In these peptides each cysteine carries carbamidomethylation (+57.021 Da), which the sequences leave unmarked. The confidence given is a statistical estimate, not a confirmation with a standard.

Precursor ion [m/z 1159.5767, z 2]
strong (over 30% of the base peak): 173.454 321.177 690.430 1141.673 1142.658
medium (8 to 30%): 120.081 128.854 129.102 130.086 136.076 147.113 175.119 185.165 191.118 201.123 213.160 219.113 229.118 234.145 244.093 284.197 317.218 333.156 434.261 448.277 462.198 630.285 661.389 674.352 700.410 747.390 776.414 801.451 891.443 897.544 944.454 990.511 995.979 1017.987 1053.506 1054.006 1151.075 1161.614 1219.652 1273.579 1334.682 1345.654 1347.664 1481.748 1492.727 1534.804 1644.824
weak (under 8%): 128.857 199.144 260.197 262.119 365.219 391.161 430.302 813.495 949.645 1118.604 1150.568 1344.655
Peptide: VIAFNEYFDTKVDDNIISSK, 99%
Molecular formula: C105H160N24O35 | Monoisotopic mass: 2317.1478 Da | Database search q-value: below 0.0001 | Residues the ladder does not order: V1-I2, N5-E6, N15-I16
Peak labels: F immonium (120.081), y1-H2O (129.102), y1-NH3 (130.086), Y immonium (136.076), y1 (147.113), a2 (185.165), b2 (213.160), y2 (234.145), b3 (284.197), y3 (321.177), int(AFN) (333.156), int(FNE) (391.161), y4 (434.261), int(AFNE) (462.198), y6 (661.389), b6 (674.352), y7 (776.414), y8 (891.443), y16++ (944.454), y9 (990.511), y17++ (1017.987), y18++ (1053.506), y18++ 13C (1054.006), y10 (1118.604), p-H2O++ (1150.568), p-NH3++ (1151.075), y11 (1219.652), y12 (1334.682), y13 (1481.748), y14 (1644.824)

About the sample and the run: Species listed for the study: Sulfurospirillum multivorans and Sulfurospirillum cavolei NBRC 109482. Proteins were proteolysed with trypsin. Spectra were recorded on Orbitrap Fusion using HCD fragmentation.